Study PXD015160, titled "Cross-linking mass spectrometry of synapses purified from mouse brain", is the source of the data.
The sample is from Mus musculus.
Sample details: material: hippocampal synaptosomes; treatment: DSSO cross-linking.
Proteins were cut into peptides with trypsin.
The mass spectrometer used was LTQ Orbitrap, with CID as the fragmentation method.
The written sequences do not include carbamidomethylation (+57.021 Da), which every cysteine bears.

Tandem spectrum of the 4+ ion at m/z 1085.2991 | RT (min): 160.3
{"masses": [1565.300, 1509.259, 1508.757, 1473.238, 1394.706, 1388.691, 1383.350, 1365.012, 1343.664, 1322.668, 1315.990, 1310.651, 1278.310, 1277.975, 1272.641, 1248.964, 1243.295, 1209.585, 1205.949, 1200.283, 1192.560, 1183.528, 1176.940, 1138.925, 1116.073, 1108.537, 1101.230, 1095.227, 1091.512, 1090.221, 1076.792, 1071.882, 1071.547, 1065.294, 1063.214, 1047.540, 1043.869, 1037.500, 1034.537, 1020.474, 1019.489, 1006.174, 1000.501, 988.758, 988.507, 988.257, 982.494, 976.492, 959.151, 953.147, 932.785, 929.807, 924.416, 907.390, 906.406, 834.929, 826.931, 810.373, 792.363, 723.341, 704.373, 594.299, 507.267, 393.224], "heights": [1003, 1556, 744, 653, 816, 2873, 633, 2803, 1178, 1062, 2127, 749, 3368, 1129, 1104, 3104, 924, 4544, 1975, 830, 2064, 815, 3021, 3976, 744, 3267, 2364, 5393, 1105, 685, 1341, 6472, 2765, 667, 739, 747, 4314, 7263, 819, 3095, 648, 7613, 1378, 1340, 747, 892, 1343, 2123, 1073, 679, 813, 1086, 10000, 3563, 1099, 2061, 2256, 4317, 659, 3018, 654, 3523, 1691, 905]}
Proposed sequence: RAALPSHVVTM(+15.99)LDNFPTNLHPMSQLSAAITALNSESNFAR
Confidence: 0.90
Mods: oxidation on M11; Chemical formula: C188H301N55O59S2; Monoisotopic mass: 4337.1685 Da; Mass error: -0.3 ppm; Share of listed intensity explained: 74%; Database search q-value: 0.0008; Species: Mus musculus; Residues whose order the peaks leave open: A2-D13, N14-F15, P16-L19, P21-L25, S26-A27
Marked peaks:
  393.224 y3
  507.267 y4
  594.299 y5
  704.373 b13(2+)
  723.341 y6
  792.363 y7-H2O
  810.373 y7
  834.929 b15(2+)
  906.406 y8-H2O
  907.390 y8-NH3
  924.416 y8
  929.807 b25(3+)
  982.494 b27(3+)
  1006.174 b28(3+)
  1019.489 y9-H2O
  1020.474 y9-NH3
  1037.500 y9
  1043.869 b29(3+)
  1047.540 b19(2+)
  1091.512 y10-NH3
  1101.230 b31(3+)
  1108.537 y10
  1116.073 b20(2+)
  1138.925 b32(3+)
  1176.940 b33(3+)
  1192.560 y11-NH3
  1205.949 b34(3+)
  1209.585 y11
  1248.964 b35(3+)
  1277.975 b36(3+)
  1278.310 b36(3+) isotope
  1315.990 b37(3+)
  1322.668 y12
  1365.012 b38(3+)
  1388.691 b39(3+)
  1394.706 y39(3+)
  1473.238 b27(2+)
  1508.757 b28(2+)
  1509.259 b28(2+) isotope
  1565.300 b29(2+)